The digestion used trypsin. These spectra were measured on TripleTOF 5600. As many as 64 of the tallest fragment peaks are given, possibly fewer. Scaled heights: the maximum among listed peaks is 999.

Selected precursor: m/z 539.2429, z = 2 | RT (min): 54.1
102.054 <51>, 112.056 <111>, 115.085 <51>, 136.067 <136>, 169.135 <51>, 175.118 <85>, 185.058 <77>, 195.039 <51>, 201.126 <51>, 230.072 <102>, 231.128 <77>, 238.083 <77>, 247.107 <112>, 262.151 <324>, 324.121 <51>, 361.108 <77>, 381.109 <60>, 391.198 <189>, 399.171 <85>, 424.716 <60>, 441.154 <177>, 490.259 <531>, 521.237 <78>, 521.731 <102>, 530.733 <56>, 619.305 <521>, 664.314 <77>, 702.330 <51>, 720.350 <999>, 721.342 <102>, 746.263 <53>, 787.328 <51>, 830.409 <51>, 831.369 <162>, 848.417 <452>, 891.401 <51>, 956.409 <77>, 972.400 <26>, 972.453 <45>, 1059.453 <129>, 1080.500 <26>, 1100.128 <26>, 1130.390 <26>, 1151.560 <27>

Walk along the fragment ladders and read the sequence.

The precursor's neutral mass is 1076.471 Da, given m/z 539.2429 and charge 2+.

y fragments, read from the C-terminus, starting with one water and one proton (19.018):
y1 175.118: +156.100 = R
y2 262.151: +87.033 = S
y3 391.198: +129.047 = E
y4 490.259: +99.061 = V
y5 619.305: +129.046 = E
y6 720.350: +101.045 = T
y7 848.417: +128.067 = Q
Subtracting the last y ion from MH+: 229.06 = maybe D + N; order not shown

Together the steps give {229.06}QTEVESR, with each open stretch written as its mass.

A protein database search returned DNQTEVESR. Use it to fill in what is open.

The gap of 229.06 is DN, calculated 229.070.
Peptide mass: 1076.473 Da (calculated).

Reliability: 99%
Assigned peaks:
ion	m/z
y1 +R	175.118
y2 +S	262.151
y3 +E	391.198
y4 +V	490.259
y5 +E	619.305
y6 +T	720.350
y7 +Q	848.417
y7²⁺	424.716
y6-H2O	702.330
y7-H2O	830.409
y7-NH3	831.369
precursor-NH3²⁺	530.733
E immonium	102.054